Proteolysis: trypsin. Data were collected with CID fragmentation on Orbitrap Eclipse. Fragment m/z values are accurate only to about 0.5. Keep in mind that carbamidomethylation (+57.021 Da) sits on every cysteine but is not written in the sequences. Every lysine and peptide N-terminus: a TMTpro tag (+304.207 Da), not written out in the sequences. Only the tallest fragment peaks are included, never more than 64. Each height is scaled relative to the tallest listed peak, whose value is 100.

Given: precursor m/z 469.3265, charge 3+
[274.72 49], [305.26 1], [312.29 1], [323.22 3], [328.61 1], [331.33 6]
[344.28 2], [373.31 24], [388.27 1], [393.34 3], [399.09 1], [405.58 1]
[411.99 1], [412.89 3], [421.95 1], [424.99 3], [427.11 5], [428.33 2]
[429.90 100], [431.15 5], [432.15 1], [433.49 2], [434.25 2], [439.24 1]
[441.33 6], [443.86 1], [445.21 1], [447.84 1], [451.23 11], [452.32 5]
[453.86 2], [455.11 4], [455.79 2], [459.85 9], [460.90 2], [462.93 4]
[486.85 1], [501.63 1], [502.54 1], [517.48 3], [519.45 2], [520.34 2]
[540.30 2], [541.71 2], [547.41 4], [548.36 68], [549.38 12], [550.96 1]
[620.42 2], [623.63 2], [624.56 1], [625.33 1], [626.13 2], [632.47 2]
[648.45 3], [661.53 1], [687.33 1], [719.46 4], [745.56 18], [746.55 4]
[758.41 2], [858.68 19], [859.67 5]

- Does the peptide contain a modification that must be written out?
  Negative.

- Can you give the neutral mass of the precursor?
  M = (m/z − 1.00728) × 3 = 1404.958 Da.

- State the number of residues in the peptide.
  Length: 7 residues.

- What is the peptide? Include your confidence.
  ITILLPK (95%)

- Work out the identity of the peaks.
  {"274.72": "y_2(2+)", "331.33": "y_3(2+)", "373.31": "b_4(2+)", "429.90": "b_5(2+)", "451.23": "y_1", "548.36": "y_2", "549.38": "y_2 isotope", "632.47": "b_3", "745.56": "b_4", "746.55": "b_4 isotope", "858.68": "b_5", "859.67": "b_5 isotope"}

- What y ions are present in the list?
  y1, y2 and y3.

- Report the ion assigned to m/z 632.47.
  m/z 632.47 = b_3; the first 3 residues (ITI), charge 1+.